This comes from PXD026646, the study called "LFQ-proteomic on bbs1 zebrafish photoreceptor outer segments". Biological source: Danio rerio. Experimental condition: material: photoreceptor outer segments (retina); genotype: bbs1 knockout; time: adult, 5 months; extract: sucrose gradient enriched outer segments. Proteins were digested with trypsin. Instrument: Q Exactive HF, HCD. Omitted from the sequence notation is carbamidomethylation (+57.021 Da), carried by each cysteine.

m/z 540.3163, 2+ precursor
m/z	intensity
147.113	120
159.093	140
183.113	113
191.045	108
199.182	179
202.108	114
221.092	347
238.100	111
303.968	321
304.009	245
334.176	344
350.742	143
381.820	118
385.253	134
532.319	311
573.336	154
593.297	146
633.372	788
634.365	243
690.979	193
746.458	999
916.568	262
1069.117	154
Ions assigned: b2 = 221.09, b3 = 334.18, y3 = 385.25, y4 = 532.32, y5 = 633.37, y6 = 746.46, y8 = 916.57
Top hit: YGILTFLPR
ID confidence: 0.99
Alternatives: n/a
Elemental formula: C53H82N12O12
Intensity explained: 55%
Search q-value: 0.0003
Species: Danio rerio
Precursor neutral mass: 1078.618 Da
Order taken from the database: L7-R9